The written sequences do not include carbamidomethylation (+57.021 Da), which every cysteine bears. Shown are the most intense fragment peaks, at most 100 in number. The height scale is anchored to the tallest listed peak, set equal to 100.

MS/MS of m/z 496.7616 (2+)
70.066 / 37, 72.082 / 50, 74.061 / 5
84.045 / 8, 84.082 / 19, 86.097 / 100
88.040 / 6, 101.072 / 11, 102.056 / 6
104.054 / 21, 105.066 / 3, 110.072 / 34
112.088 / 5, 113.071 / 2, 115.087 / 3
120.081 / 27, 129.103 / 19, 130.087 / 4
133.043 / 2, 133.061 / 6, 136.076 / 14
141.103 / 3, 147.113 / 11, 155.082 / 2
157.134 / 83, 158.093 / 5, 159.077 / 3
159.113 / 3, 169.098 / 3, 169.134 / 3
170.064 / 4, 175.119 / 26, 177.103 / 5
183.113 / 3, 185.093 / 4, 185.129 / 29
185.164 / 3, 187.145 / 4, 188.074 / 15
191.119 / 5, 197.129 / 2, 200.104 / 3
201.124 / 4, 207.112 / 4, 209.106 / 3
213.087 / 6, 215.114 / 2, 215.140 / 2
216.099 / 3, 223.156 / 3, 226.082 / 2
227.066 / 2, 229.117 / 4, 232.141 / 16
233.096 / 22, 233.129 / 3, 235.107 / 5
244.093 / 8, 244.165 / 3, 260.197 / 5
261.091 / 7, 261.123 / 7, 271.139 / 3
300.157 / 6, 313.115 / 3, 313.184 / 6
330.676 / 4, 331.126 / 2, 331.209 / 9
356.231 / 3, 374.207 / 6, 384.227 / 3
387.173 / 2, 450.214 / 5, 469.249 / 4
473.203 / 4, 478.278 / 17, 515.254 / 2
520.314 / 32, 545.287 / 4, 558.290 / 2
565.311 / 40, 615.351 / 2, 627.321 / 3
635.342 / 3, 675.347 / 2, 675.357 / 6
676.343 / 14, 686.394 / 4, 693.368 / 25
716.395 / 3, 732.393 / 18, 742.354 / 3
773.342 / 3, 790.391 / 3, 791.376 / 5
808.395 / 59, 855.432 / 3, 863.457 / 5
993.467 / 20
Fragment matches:
y1 +R 175.119
y2 +G 232.141
y3 +V 331.209
y4 +F 478.278
y5 +S 565.311
y6 +Q 693.368
y7 +D 808.395
b2 +AL 185.129
b3 +D 300.157
y1-NH3 158.093
y2-NH3 215.114
y6-H2O 675.357
y6-NH3 676.343
y7-H2O 790.391
y7-NH3 791.376
a2 157.134
internal LD-CO 201.124
internal SF-CO 207.112
internal QS 216.099
internal LD 229.117
internal SF 235.107
internal DQ 244.093
internal DQS-H2O 313.115
internal DQS 331.126
Imm-V 72.082
Imm-Q-NH3 84.045
Imm-L/I 86.097
Imm-D 88.040
Imm-Q 101.072
Imm-R-NH3 112.088
Imm-F 120.081
Peptide call: ALDQSFVGR
Confidence: confident, 99%
Elemental formula: C43H69N13O14
Bonds covered: 7 of 8
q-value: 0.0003
Protein match: UPF0336 protein SRIMR7_22190 (SRIMR7_22190, A0ABY3Z3G8)
Neutral mass: 991.509 Da
Order not shown by the fragments: A1-L2

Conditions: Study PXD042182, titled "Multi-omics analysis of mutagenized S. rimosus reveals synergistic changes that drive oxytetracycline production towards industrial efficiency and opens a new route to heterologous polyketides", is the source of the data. The material is from Streptomyces rimosus subsp. rimosus. Conditions of this sample: material: cells. Protease for the digest: trypsin. Instrument = Q Exactive HF. These are deconvoluted peaks, so an ion of higher charge, the precursor included, can appear at its 1+ m/z.